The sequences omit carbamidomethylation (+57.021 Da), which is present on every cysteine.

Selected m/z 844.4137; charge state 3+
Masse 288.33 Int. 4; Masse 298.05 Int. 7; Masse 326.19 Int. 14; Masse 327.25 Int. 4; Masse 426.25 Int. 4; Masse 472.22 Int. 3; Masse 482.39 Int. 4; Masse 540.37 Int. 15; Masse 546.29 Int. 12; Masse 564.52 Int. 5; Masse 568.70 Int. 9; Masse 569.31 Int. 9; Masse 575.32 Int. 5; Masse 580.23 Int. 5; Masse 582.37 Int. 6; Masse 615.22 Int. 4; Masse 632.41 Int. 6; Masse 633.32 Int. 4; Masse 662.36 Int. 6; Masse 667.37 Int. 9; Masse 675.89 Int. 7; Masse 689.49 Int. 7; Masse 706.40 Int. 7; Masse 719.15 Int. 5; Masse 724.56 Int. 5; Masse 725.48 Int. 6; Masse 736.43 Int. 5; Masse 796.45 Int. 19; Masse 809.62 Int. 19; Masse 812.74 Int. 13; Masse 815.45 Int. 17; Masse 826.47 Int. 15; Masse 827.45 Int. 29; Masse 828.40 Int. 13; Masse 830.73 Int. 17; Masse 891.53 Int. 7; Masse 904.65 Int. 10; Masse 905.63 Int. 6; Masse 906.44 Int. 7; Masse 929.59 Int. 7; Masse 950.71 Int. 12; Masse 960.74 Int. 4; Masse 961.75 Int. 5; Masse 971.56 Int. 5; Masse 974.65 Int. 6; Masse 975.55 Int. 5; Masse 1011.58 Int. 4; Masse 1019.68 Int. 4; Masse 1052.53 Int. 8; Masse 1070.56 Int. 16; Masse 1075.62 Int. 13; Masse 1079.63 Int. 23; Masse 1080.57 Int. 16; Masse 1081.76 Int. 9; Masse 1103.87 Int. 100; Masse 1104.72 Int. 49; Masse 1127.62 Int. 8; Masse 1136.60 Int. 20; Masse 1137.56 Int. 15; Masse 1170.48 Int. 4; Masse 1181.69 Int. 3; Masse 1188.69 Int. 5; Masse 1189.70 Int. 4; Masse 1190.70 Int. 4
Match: [Formyl]-TPVPSTLM[Oxidation]PGGVDVGPSVESYELR
Certainty: 75%
Close rivals: T[Formyl]PVPSTLM[Oxidation]PGGVDVGPSVESYELR 10%; anything else 15%
Positional isomers that this scan does not fully resolve.
From protein: SWI/SNF chromatin-remodeling complex subunit SNF5 (SNF5, P18480) | Species: Saccharomyces cerevisiae
Labelled peaks under the best match:
288.33  y2
326.19  b3
540.37  y9^2
582.37  b12-H2O^2
667.37  y5
675.89  y12^2
706.40  b7-H2O
724.56  b7
725.48  y13^2
796.45  y6
904.65  y17^2
1011.58  y19^2
1079.63  y9
1080.57  y9 iso1
1103.87  y21^2
1136.60  y10
1137.56  y10 iso1
1181.69  b12

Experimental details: The sample comes from Saccharomyces cerevisiae. Conditions of this sample: material: Snf2-GFP affinity purification; extract: GFP nanobody pull-down, in-gel trypsin digest. The digesting enzyme was trypsin. Data were collected on Orbitrap Fusion. Expect fragment mass errors of up to 0.5 m/z.